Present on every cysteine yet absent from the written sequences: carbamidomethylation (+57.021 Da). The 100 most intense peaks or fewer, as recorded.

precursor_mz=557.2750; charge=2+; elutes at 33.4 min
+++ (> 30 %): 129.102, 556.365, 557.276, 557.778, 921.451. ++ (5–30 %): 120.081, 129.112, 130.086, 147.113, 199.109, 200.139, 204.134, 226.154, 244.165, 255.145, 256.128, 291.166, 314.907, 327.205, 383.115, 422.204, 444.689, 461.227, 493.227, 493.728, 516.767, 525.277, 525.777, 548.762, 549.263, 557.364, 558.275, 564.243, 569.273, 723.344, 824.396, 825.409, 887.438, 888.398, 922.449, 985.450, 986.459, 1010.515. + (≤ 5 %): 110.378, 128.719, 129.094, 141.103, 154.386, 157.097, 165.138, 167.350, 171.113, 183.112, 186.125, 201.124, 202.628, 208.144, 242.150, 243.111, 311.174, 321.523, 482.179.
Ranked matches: {"KPTM[Oxidation]AFMSGK": "99%"}
PTMs: oxidation on M4 | Calculated mass: 1112.5358 Da | Precursor error: -0.4 ppm | Intensity explained: 66% | Source protein: Hydroxysteroid dehydrogenase-like protein 2 (HSDL2, Q6YN16) | Residues: 385-394 | Order taken from the database: M4-A5
Labelled peaks:
120.081  imm(F)
129.102  y1-18
130.086  y1-17
147.113  y1
186.125  y2-18
204.134  y2
208.144  b2-18
226.154  b2
291.166  y3
327.205  b3
422.204  y4
461.227  y9-64(2+)
493.227  y9(2+)
493.728  y9(2+) 13C
525.277  parent-64(2+)
525.777  parent-64(2+) 13C
548.762  parent-17(2+)
549.263  parent-17(2+) 13C
557.276  parent(2+)
557.778  parent(2+) 13C
558.275  parent(2+) 13C2
569.273  y5
723.344  y7-64
824.396  y8-64
888.398  y8
921.451  y9-64
922.449  y9-64 13C
985.450  y9
986.459  y9 13C

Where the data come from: Organism of origin: Homo sapiens. Acquired with HCD fragmentation.